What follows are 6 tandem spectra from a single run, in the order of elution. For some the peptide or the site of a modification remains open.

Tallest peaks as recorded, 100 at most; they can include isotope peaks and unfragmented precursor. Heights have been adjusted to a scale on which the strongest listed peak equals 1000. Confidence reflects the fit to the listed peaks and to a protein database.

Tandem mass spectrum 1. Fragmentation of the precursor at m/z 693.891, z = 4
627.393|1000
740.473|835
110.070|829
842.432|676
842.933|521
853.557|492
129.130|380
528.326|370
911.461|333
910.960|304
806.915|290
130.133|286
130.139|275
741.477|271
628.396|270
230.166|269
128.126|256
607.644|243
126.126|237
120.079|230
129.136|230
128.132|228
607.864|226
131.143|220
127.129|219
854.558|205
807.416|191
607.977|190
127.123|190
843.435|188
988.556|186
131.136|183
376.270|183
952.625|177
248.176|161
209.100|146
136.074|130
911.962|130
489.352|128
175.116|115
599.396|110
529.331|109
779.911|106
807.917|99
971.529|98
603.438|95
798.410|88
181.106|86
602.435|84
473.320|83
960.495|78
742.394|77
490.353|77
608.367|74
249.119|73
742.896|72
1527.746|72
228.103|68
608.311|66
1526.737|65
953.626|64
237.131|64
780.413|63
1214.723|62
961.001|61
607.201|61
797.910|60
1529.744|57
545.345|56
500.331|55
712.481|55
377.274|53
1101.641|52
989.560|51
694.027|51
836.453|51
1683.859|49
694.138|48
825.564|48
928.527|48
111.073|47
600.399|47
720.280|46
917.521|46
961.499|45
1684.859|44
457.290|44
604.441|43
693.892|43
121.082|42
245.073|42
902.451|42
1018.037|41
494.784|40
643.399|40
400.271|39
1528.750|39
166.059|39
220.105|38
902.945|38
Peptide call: [+229.1629]-GLGAVILVHAEN[-17.0265]GDLIAQEQK[+229.1629]R
Confidence: 70%
Neutral mass: 2771.535 Da
Peak identities: 175.116 y1, 917.521 y5, 988.556 y6, 494.784 y6 2+, 1101.641 y7, 1214.723 y8, 607.864 y8 2+, 742.394 y11 2+, 806.915 y12 2+, 1683.859 y13, 842.432 y13 2+, 910.960 y14 2+, 607.644 y14 3+, 960.495 y15 2+, 400.271 b2, 457.290 b3, 528.326 b4, 627.393 b5, 740.473 b6, 853.557 b7, 952.625 b8, 545.345 b9 2+, 779.911 b14 2+, 836.453 b15 2+, 643.399 y3-NH3, 971.529 y6-NH3, 797.910 y12-H2O 2+, 798.410 y12-NH3 2+, 902.451 y14-NH3 2+, 500.331 a4, 599.396 a5, 712.481 a6, 825.564 a7, 693.892 precursor 4+, 181.106 internal HA-CO, 209.100 internal HA, 237.131 internal VH, 110.070 immonium H, 230.166 whole tag, 126.126 reporter ion, 127.123 reporter ion, 127.129 reporter ion, 128.126 reporter ion, 128.132 reporter ion, 129.130 reporter ion, 129.136 reporter ion, 130.133 reporter ion, 130.139 reporter ion, 131.136 reporter ion, 131.143 reporter ion, 111.073 immonium H 13C, 529.331 b4 13C, 600.399 a5 13C, 607.977 y14 3+ 13C, 608.311 y14 3+ 13C2, 608.367 y8 2+ 13C, 628.396 b5 13C, 694.138 precursor 4+ 13C, 741.477 b6 13C, 742.896 y11 2+ 13C, 780.413 b14 2+ 13C, 807.416 y12 2+ 13C, 807.917 y12 2+ 13C2, 842.933 y13 2+ 13C, 843.435 y13 2+ 13C2, 854.558 b7 13C, 902.945 y14-NH3 2+ 13C, 911.461 y14 2+ 13C, 911.962 y14 2+ 13C2, 953.626 b8 13C, 961.001 y15 2+ 13C, 961.499 y15 2+ 13C2, 989.560 y6 13C, 1684.859 y13 13C

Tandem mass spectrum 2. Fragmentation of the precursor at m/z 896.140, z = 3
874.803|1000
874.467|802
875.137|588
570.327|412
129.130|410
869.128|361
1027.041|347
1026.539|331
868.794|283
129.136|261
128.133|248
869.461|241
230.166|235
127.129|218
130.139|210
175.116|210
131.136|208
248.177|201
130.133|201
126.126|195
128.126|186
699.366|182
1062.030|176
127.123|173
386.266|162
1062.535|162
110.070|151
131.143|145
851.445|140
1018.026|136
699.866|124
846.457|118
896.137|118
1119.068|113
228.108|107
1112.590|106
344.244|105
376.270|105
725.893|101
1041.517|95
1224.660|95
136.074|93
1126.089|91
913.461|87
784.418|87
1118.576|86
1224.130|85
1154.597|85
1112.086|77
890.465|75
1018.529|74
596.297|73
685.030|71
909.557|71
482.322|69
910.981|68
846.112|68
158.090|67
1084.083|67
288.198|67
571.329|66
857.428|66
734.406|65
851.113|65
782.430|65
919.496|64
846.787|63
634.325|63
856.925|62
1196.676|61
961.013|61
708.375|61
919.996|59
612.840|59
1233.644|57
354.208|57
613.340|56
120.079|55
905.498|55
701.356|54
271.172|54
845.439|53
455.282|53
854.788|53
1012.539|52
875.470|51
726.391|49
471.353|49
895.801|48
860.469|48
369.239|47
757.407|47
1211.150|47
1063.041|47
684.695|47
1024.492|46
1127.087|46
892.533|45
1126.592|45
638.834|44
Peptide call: [+229.1629]-RIPLAEWESRIQEVDAQM[+15.9949]LR selected as M+1
Confidence: 99%
Chemical formula: C114[13C]4H194N33[15N]O35S
Theoretical neutral mass: 2684.4271 Da
Organism: Mus musculus
Neutral mass: 2685.398 Da (M+1 peak)
Stretches of unproven order: I2-E6, W7-E8, S9-R10, I11-E13, V14-D15, A16-Q17
Peak identities: 175.116 y1, 288.198 y2, 634.325 y5, 386.266 b1, 909.557 b6, 455.282 b6 2+, 612.840 b8 2+, 734.406 b10 2+, 919.496 b13 2+, 1026.539 b15 2+, 1126.089 b17 2+, 158.090 y1-NH3, 271.172 y2-NH3, 570.327 y5-CH4SO, 784.418 y7-CH4SO, 913.461 y8-CH4SO, 1041.517 y9-CH4SO, 1154.597 y10-CH4SO, 482.322 b2-NH3, 892.533 b6-NH3, 725.893 b10-NH3 2+, 782.430 b11-NH3 2+, 846.457 b12-NH3 2+, 910.981 b13-NH3 2+, 1018.026 b15-NH3 2+, 471.353 a2, 874.467 precursor-CH4SO 3+, 895.801 precursor 3+, 230.166 whole tag, 126.126 reporter ion, 127.123 reporter ion, 127.129 reporter ion, 128.126 reporter ion, 128.133 reporter ion, 129.130 reporter ion, 129.136 reporter ion, 130.133 reporter ion, 130.139 reporter ion, 131.136 reporter ion, 131.143 reporter ion, 571.329 y5-CH4SO 13C, 613.340 b8 2+ 13C, 726.391 b10-NH3 2+ 13C, 874.803 precursor-CH4SO 3+ 13C, 875.137 precursor-CH4SO 3+ 13C2, 875.470 precursor-CH4SO 3+ 13C3, 896.137 precursor 3+ 13C, 919.996 b13 2+ 13C, 1018.529 b15-NH3 2+ 13C, 1027.041 b15 2+ 13C, 1126.592 b17 2+ 13C, 1127.087 b17 2+ 13C2

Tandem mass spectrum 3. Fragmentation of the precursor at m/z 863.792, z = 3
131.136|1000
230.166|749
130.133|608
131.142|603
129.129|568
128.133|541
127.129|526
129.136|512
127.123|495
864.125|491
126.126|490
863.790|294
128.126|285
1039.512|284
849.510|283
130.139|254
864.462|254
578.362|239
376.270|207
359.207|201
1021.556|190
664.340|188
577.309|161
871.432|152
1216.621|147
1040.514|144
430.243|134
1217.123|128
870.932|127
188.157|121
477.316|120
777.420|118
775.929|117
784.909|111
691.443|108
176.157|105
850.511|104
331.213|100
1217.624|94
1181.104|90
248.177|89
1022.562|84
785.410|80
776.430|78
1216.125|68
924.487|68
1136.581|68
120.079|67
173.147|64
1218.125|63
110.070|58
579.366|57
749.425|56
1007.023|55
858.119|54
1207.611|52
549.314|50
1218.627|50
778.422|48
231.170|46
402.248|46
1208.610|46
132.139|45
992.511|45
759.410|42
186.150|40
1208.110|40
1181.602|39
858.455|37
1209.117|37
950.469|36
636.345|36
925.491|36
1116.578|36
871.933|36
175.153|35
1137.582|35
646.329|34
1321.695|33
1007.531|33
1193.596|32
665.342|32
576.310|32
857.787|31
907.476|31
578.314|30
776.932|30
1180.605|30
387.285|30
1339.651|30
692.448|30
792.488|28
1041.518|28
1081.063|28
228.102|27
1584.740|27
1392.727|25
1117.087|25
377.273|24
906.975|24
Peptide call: [+229.1629]-EAFSLFDK[+229.1629]D[+57.0215]GDGTITTK[+229.1629]
Confidence: 70%
Neutral mass: 2588.354 Da
Peak identities: 376.270 y1, 477.316 y2, 578.362 y3, 691.443 y4, 792.488 y5, 849.510 y6, 1021.556 y8, 1193.596 y9, 775.929 y10 2+, 906.975 y12 2+, 1007.023 y14 2+, 359.207 b1, 430.243 b2, 577.309 b3, 664.340 b4, 777.420 b5, 924.487 b6, 1039.512 b7, 784.909 b9 2+, 870.932 b11 2+, 646.329 b4-H2O, 759.410 b5-H2O, 331.213 a1, 402.248 a2, 549.314 a3, 636.345 a4, 749.425 a5, 857.787 precursor-H2O 3+, 858.119 precursor-NH3 3+, 863.790 precursor 3+, 120.079 immonium F, 230.166 whole tag, 126.126 reporter ion, 127.123 reporter ion, 127.129 reporter ion, 128.126 reporter ion, 128.133 reporter ion, 129.129 reporter ion, 129.136 reporter ion, 130.133 reporter ion, 130.139 reporter ion, 131.136 reporter ion, 131.142 reporter ion, 132.139 reporter ion 13C, 231.170 whole tag 13C, 377.273 y1 13C, 578.314 b3 13C, 579.366 y3 13C, 665.342 b4 13C, 692.448 y4 13C, 776.430 y10 2+ 13C, 776.932 y10 2+ 13C2, 778.422 b5 13C, 785.410 b9 2+ 13C, 850.511 y6 13C, 858.455 precursor-NH3 3+ 13C, 864.125 precursor 3+ 13C, 864.462 precursor 3+ 13C2, 871.432 b11 2+ 13C, 871.933 b11 2+ 13C2, 907.476 y12 2+ 13C, 925.491 b6 13C, 1007.531 y14 2+ 13C, 1022.562 y8 13C, 1040.514 b7 13C, 1041.518 b7 13C2

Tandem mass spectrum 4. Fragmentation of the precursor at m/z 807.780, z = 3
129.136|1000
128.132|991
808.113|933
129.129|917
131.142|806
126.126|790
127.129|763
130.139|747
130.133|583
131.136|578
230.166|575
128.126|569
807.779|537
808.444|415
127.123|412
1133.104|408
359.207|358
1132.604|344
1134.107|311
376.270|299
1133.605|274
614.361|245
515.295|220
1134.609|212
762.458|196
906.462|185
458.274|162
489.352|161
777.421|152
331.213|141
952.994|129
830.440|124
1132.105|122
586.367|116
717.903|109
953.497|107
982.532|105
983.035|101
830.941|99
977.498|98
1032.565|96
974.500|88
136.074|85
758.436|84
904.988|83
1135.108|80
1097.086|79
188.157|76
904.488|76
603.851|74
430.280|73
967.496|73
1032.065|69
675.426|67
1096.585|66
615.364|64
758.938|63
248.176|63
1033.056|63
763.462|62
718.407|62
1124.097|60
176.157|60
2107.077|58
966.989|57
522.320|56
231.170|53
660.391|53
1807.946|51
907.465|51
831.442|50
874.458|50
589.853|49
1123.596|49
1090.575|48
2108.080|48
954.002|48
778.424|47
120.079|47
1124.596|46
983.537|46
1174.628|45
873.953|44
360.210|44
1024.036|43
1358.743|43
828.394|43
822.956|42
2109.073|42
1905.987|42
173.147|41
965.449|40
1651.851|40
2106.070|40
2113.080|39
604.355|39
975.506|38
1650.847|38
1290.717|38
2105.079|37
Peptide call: [+229.1629]-EVGVYEALK[+229.1629]D[-18.0106]DSWLK[+229.1629]
Confidence: 60%
Could also be: [+229.1629]-EVGVYEALK[+229.1629]DD[-18.0106]SWLK[+229.1629] 25%
The peaks do not settle the modification site.
Organism: Mus musculus
Neutral mass: 2420.318 Da
Peak identities for the first candidate: 376.270 y1, 489.352 y2, 675.426 y3, 762.458 y4, 974.500 y6, 758.436 y9 2+, 822.956 y10 2+, 904.488 y11 2+, 982.532 y13 2+, 1032.065 y14 2+, 359.207 b1, 458.274 b2, 515.295 b3, 614.361 b4, 777.421 b5, 906.462 b6, 977.498 b7, 1090.575 b8, 830.440 b11 2+, 873.953 b12 2+, 966.989 b13 2+, 331.213 a1, 430.280 a2, 586.367 a4, 807.779 precursor 3+, 136.074 immonium Y, 230.166 whole tag, 126.126 reporter ion, 127.123 reporter ion, 127.129 reporter ion, 128.126 reporter ion, 128.132 reporter ion, 129.129 reporter ion, 129.136 reporter ion, 130.133 reporter ion, 130.139 reporter ion, 131.136 reporter ion, 131.142 reporter ion, 231.170 whole tag 13C, 360.210 b1 13C, 615.364 b4 13C, 758.938 y9 2+ 13C, 763.462 y4 13C, 778.424 b5 13C, 808.113 precursor 3+ 13C, 808.444 precursor 3+ 13C2, 830.941 b11 2+ 13C, 831.442 b11 2+ 13C2, 874.458 b12 2+ 13C, 904.988 y11 2+ 13C, 907.465 b6 13C, 967.496 b13 2+ 13C, 975.506 y6 13C, 983.035 y13 2+ 13C, 983.537 y13 2+ 13C2, 1032.565 y14 2+ 13C

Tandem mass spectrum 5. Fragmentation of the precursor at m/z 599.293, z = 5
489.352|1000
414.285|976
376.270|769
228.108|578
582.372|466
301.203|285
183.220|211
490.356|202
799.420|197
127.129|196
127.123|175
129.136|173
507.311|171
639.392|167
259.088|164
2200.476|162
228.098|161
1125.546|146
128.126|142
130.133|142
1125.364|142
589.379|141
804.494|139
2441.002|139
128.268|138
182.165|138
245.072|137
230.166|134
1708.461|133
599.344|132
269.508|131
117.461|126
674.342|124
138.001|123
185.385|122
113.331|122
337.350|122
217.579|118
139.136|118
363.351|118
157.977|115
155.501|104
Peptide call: [+229.1629]-AIPAGC[+57.0215]GDEEEEEEESILDTVLK[+229.1629] selected as M+1
Confidence: 90%
Chemical formula: C121[13C]8H209N27[15N]2O49S
Theoretical neutral mass: 2990.4684 Da
Organism: Mus musculus
Neutral mass: 2991.429 Da (M+1 peak)
Stretches of unproven order: P3-A4, G7-L18, D19-V21
Peak identities: 376.270 y1, 489.352 y2, 804.494 y5, 301.203 b1, 414.285 b2, 582.372 b4, 639.392 b5, 799.420 b6, 245.072 internal DE, 259.088 internal EE, 230.166 whole tag, 127.123 reporter ion, 127.129 reporter ion, 128.126 reporter ion, 129.136 reporter ion, 130.133 reporter ion, 490.356 y2 13C

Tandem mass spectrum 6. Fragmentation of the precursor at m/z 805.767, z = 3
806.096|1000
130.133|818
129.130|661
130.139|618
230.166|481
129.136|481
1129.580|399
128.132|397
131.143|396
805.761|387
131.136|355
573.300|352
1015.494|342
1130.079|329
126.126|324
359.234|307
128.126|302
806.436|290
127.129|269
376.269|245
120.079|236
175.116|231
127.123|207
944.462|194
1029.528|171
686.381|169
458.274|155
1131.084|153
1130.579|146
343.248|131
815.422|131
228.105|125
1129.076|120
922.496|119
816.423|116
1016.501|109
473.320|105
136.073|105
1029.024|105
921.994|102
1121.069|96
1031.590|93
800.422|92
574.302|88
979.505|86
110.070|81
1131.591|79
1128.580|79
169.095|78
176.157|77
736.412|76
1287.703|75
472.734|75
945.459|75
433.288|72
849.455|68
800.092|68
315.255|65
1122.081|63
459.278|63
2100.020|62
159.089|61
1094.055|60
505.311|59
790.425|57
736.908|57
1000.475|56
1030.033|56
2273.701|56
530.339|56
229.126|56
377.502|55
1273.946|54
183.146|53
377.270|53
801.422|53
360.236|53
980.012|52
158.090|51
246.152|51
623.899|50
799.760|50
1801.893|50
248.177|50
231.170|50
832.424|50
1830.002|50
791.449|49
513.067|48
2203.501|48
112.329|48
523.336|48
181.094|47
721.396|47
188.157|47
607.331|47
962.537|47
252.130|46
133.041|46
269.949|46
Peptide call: [+229.1629]-LN[+0.9840]DLEEALQQAK[+229.1629]EDLAR
Confidence: 99%
Chemical formula: C98[13C]8H177N25[15N]2O36
Theoretical neutral mass: 2414.3059 Da
Organism: Homo sapiens
Neutral mass: 2414.279 Da
Stretches of unproven order: A11-D14
Peak identities: 175.116 y1, 246.152 y2, 359.234 y3, 1031.590 y7, 1287.703 y9, 736.412 y11 2+, 921.994 y14 2+, 979.505 y15 2+, 343.248 b1, 458.274 b2, 573.300 b3, 686.381 b4, 815.422 b5, 944.462 b6, 1015.494 b7, 1128.580 b8, 1029.024 b14 2+, 158.090 y1-NH3, 229.126 y2-NH3, 315.255 a1, 799.760 precursor-H2O 3+, 805.761 precursor 3+, 230.166 whole tag, 126.126 reporter ion, 127.123 reporter ion, 127.129 reporter ion, 128.126 reporter ion, 128.132 reporter ion, 129.130 reporter ion, 129.136 reporter ion, 130.133 reporter ion, 130.139 reporter ion, 131.136 reporter ion, 131.143 reporter ion, 231.170 whole tag 13C, 360.236 y3 13C, 459.278 b2 13C, 574.302 b3 13C, 736.908 y11 2+ 13C, 800.092 precursor-H2O 3+ 13C, 800.422 precursor-H2O 3+ 13C2, 806.096 precursor 3+ 13C, 806.436 precursor 3+ 13C2, 816.423 b5 13C, 922.496 y14 2+ 13C, 945.459 b6 13C, 980.012 y15 2+ 13C, 1016.501 b7 13C, 1029.528 b14 2+ 13C, 1030.033 b14 2+ 13C2

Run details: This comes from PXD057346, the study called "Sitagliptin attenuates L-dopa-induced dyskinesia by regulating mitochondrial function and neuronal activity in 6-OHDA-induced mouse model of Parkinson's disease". The biological source of the sample is Mus musculus. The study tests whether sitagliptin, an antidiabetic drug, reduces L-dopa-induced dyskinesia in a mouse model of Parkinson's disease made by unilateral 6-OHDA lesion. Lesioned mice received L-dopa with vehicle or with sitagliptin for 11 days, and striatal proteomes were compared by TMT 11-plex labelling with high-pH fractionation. Conditions of this sample: run type: fraction series; material: striatum; mixed conditions: vehicle + L-dopa and sitagliptin + L-dopa; fraction: fraction 03. Digestion was done with trypsin. Acquired on Orbitrap Exploris 240 with HCD.